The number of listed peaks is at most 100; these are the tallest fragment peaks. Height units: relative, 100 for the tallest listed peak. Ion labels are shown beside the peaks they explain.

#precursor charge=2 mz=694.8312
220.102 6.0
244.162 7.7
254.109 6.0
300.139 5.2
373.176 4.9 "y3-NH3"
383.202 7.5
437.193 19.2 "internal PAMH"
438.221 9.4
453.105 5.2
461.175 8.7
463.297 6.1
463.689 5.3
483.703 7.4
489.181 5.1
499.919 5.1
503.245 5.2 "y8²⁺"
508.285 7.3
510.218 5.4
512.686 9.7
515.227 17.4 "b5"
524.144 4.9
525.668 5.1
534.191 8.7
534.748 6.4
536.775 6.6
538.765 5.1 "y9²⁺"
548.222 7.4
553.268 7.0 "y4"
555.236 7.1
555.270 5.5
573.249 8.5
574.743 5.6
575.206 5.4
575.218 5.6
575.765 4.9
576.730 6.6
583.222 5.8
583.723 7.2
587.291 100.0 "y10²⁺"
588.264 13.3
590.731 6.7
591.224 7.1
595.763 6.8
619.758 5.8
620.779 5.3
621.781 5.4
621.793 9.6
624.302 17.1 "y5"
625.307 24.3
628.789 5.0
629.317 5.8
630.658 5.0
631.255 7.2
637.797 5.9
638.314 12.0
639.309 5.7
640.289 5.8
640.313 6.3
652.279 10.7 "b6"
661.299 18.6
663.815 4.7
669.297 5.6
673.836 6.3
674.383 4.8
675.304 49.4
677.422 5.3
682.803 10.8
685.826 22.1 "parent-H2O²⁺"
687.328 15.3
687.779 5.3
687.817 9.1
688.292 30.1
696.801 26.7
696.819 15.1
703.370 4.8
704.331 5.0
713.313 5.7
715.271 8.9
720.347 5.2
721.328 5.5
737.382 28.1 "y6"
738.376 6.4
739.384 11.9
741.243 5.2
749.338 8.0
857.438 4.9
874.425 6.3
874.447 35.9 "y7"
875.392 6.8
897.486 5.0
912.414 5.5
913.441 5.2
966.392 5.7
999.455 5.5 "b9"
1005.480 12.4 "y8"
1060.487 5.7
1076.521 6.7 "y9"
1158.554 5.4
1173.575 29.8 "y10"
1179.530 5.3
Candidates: {"NTPAMHIAYQSR": 0.99}
Mods: none; Molecular formula: C59H93N19O18S; Calculated mass: 1387.6667 Da; Bonds covered: 8 of 11; Neutral mass: 1387.648 Da; Residues whose order the peaks leave open: N1-T2, Q10-R12

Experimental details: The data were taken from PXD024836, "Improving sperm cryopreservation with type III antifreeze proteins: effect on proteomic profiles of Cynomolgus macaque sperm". For digestion, trypsin was used. Recorded on timsTOF Pro.